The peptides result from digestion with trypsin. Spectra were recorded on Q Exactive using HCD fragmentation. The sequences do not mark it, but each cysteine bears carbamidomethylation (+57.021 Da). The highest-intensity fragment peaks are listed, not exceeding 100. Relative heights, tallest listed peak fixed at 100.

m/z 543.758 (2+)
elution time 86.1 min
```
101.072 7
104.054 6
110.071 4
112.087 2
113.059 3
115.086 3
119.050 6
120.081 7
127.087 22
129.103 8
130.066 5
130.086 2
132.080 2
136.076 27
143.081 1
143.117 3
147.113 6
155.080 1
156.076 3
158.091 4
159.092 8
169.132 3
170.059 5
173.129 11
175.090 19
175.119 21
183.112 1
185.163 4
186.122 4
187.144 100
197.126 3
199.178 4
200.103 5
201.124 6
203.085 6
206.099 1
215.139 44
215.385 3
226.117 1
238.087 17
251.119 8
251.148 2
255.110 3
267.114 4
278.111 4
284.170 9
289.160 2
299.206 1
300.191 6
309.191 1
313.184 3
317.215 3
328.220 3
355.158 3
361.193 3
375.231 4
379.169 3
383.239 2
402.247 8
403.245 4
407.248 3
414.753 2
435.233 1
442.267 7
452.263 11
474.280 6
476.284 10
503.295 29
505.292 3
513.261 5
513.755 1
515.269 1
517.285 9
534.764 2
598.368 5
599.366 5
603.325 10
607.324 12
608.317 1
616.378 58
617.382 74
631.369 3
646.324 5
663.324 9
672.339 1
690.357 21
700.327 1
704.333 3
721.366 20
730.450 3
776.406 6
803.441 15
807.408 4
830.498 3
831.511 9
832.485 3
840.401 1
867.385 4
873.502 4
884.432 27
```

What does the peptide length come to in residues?
Peptide length = 9 residues.

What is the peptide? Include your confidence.
AMYNMTSLR 99%

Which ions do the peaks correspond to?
{"136.076": "Imm-Y", "884.432": "y7", "175.119": "y1", "721.366": "y6", "175.090": "a2", "607.324": "y5", "476.284": "y4", "104.054": "Imm-M", "203.085": "b2", "375.231": "y3", "158.091": "y1-NH3", "704.333": "y6-NH3", "112.087": "Imm-R-NH3"}

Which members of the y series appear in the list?
y1, y3, y4, y5, y6 and y7.

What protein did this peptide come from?
ATP-dependent RNA helicase DHX30 (DHX30, Q5ZI74, Gallus gallus), residues 375 to 383.

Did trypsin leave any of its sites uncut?
The peptide contains none.